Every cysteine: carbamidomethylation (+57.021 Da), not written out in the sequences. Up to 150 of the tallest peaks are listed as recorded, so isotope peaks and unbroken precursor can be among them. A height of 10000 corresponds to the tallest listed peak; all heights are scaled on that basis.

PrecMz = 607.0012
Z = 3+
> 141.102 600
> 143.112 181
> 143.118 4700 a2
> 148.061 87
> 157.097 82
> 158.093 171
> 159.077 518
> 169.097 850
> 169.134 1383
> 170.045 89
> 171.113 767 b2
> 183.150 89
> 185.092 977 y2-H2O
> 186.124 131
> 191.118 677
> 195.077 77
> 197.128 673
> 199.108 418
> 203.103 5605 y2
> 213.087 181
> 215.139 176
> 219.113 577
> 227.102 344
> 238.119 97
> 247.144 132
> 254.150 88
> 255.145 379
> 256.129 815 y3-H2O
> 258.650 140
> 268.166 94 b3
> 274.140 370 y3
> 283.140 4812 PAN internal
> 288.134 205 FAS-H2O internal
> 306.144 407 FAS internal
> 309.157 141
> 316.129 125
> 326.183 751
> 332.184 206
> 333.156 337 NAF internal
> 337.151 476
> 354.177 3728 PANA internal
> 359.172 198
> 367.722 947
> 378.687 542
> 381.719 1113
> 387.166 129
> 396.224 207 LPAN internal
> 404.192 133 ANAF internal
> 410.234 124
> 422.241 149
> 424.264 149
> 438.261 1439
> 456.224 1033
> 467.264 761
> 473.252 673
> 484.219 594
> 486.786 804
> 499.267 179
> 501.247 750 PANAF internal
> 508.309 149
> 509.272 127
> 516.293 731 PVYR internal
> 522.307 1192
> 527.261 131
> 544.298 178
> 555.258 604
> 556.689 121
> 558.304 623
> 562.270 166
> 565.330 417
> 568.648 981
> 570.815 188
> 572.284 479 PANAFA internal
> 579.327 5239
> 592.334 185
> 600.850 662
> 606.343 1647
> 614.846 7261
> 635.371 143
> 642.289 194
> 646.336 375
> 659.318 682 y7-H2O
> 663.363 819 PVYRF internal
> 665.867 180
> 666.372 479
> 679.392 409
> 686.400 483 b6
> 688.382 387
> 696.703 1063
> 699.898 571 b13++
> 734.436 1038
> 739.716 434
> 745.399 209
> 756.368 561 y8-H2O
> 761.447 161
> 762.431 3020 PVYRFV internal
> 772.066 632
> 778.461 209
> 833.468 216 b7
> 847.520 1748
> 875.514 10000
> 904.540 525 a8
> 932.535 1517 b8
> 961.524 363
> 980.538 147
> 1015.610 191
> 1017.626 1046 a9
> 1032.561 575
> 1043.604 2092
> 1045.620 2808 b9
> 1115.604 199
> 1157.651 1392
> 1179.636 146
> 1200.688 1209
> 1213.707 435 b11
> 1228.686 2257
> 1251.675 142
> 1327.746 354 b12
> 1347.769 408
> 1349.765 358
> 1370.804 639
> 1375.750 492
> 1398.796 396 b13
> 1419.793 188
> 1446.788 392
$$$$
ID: GIPVYRFVLPANAFASP
Reliability: secure, 99%
Chemical formula: C88H131N21O21 | Precursor mass error: -0.6 ppm | Share of listed intensity explained: 36% | Bond coverage: 11 of 16 | Protein match: Platelet glycoprotein 4 (Cd36, Q08857) | Residues: 287-303 | Protein's organism: Mus musculus

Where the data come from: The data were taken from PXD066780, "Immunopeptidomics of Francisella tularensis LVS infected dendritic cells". A protease was not used on the sample before the peptides were measured. The instrument used was Q Exactive.